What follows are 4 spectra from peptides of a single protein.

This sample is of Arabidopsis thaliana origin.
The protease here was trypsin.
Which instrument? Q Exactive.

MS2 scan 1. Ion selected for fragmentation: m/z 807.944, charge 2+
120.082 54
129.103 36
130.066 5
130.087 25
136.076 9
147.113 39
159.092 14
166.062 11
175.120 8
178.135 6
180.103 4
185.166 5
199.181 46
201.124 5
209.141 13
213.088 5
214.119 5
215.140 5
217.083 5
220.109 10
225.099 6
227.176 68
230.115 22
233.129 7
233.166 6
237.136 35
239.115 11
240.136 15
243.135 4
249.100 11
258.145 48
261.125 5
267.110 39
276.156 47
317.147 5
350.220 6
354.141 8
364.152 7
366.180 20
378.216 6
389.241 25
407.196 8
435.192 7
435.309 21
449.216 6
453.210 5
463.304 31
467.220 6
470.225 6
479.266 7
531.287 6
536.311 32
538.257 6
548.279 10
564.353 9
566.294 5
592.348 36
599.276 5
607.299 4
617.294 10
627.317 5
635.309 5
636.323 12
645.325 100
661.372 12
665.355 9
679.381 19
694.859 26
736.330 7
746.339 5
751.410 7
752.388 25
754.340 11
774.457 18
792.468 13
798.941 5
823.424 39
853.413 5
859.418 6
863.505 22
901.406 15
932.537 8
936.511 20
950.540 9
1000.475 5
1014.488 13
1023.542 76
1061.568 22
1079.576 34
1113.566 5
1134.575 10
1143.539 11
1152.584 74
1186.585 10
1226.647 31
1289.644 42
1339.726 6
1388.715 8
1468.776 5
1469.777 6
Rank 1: LLVHESIASEFIEK [confident, 99%]
Peak labels:
  120.082 Imm-F
  129.103 y_1-H2O
  130.087 y_1-NH3
  147.113 y_1
  199.181 a_2
  201.124 SI internal
  209.141 VH-CO internal
  215.140 IE-CO internal
  217.083 ES internal
  227.176 b_2
  237.136 VH internal
  239.115 HE-CO internal
  243.135 IE internal
  249.100 HE-H2O internal
  258.145 y_2-H2O
  267.110 HE internal
  276.156 y_2
  350.220 LVH internal
  354.141 HES internal
  364.152 SEF internal
  366.180 VHE internal
  389.241 y_3
  435.192 ASEF internal
  435.309 a_4
  453.210 VHES internal
  463.304 b_4
  479.266 LVHE internal
  531.287 b_10-H2O 2+
  536.311 y_4
  564.353 a_5
  592.348 b_5
  636.323 y_11-H2O 2+
  645.325 y_11 2+
  661.372 b_6-H2O
  665.355 y_5
  679.381 b_6
  694.859 y_12 2+
  751.410 y_13 2+
  752.388 y_6
  774.457 b_7-H2O
  792.468 b_7
  798.941 prec-H2O 2+
  823.424 y_7
  863.505 b_8
  936.511 y_8
  950.540 b_9
  1023.542 y_9
  1061.568 b_10-H2O
  1079.576 b_10
  1134.575 y_10-H2O
  1152.584 y_10
  1226.647 b_11
  1289.644 y_11
  1339.726 b_12
  1388.715 y_12
  1468.776 b_13
  1469.777 b_13 M+1

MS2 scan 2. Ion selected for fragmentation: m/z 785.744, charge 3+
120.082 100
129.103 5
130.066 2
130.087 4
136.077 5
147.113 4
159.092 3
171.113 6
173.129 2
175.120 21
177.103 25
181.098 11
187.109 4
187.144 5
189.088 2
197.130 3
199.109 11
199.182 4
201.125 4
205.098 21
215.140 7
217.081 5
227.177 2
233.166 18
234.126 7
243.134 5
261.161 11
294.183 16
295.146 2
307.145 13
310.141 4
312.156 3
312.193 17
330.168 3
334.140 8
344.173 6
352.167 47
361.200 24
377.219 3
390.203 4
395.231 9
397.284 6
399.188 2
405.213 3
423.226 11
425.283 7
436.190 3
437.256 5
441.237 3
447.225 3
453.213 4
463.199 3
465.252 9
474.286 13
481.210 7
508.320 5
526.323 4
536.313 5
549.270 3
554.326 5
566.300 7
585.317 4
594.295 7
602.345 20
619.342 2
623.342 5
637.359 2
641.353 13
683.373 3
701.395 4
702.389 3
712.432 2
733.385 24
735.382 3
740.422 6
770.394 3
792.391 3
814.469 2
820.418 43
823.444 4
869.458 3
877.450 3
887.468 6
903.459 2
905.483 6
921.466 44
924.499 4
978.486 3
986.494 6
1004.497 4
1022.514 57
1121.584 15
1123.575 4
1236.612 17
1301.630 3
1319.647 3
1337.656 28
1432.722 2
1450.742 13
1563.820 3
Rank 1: GFFIEPTIITDVTTSMQIWR [confident, 99%]
Peak labels:
  120.082 Imm-F
  159.092 Imm-W
  171.113 PT-CO internal
  173.129 VT-CO internal
  175.120 y_1
  177.103 a_2
  181.098 PT-H2O internal
  187.144 TI-CO internal
  189.088 TS internal
  197.130 TI-H2O internal
  199.109 PT internal
  199.182 II-CO internal
  201.125 VT internal
  205.098 b_2
  215.140 TI internal
  217.081 TD internal
  227.177 II internal
  233.166 FI-CO internal
  243.134 IE internal
  261.161 FI internal
  294.183 PTI-H2O internal
  295.146 FF internal
  312.156 ITD-H2O internal
  312.193 PTI internal
  330.168 ITD internal
  344.173 y_2-NH3
  352.167 b_3
  361.200 y_2
  390.203 FIE internal
  437.256 a_4
  441.237 IEPT internal
  465.252 b_4
  474.286 y_3
  526.323 PTIIT internal
  566.300 a_5
  585.317 y_4-NH3
  594.295 b_5
  602.345 y_4
  641.353 PTIITD internal
  733.385 y_5
  792.391 b_7
  820.418 y_6
  887.468 b_8-H2O
  903.459 y_7-H2O
  905.483 b_8
  921.466 y_7
  1004.497 y_8-H2O
  1022.514 y_8
  1121.584 y_9
  1236.612 y_10
  1319.647 y_11-H2O
  1337.656 y_11
  1432.722 y_12-H2O
  1450.742 y_12
  1563.820 y_13

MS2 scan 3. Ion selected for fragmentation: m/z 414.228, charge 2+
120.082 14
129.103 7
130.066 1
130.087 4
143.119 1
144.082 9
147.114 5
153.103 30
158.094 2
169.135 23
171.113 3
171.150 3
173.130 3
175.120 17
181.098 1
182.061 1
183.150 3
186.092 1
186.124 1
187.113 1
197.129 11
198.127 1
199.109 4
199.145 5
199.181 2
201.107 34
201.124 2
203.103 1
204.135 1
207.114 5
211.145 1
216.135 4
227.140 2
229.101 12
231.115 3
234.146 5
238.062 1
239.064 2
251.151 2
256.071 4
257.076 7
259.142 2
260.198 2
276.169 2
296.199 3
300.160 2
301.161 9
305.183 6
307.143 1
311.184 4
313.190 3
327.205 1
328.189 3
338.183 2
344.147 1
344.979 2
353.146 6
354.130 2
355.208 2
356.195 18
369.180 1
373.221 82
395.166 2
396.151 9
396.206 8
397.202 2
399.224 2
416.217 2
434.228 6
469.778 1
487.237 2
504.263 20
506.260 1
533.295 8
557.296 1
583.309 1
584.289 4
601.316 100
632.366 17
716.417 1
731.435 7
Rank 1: (ac)-AIPMPTR [confident, 99%]
Peak labels:
  158.094 y_1-NH3
  171.113 PT-CO internal
  175.120 y_1
  181.098 PT-H2O internal
  183.150 IP-CO internal
  199.109 PT internal
  199.145 a_2
  201.107 PM-CO internal
  211.145 IP internal
  227.140 b_2
  229.101 PM internal
  259.142 y_2-NH3
  276.169 y_2
  296.199 a_3
  301.161 y_5 2+
  355.208 y_3-H2O
  356.195 y_3-NH3
  373.221 y_3
  487.237 y_4-NH3
  504.263 y_4
  583.309 y_5-H2O
  584.289 y_5-NH3
  601.316 y_5

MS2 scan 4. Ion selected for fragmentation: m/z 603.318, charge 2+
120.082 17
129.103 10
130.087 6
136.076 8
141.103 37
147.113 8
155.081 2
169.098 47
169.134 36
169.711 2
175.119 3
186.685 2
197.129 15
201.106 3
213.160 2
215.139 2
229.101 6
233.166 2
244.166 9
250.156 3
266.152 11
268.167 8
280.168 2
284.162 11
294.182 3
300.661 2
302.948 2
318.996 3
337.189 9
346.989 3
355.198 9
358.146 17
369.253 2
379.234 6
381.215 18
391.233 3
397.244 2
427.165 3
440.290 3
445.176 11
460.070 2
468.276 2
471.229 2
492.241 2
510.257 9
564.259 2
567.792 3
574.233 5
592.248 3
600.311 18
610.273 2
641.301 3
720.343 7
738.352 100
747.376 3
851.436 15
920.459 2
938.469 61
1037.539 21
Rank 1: APVSLPMESFK [confident, 99%]
Peak labels:
  120.082 Imm-F
  129.103 y_1-H2O
  130.087 y_1-NH3
  141.103 a_2
  147.113 y_1
  169.098 b_2
  169.134 PV-CO internal
  197.129 PV internal
  201.106 PM-CO internal
  229.101 PM internal
  250.156 b_3-H2O
  266.152 PVS-H2O internal
  268.167 b_3
  284.162 PVS internal
  294.182 y_2
  337.189 b_4-H2O
  355.198 b_4
  358.146 PME internal
  381.215 y_3
  397.244 PVSL internal
  445.176 PMES internal
  471.229 LPME internal
  510.257 y_4
  592.248 PMESF internal
  641.301 y_5
  720.343 y_6-H2O
  738.352 y_6
  851.436 y_7
  920.459 y_8-H2O
  938.469 y_8
  1037.539 y_9

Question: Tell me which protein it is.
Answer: Aminoaldehyde dehydrogenase ALDH10A8, chloroplastic (ALDH10A8, Q9S795).

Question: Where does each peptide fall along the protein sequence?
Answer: AIPMPTR (2-8), APVSLPMESFK (134-144), LLVHESIASEFIEK (300-313), GFFIEPTIITDVTTSMQIWR (372-391).

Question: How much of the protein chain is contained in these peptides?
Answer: 10% of the sequence (52 out of 501 residues).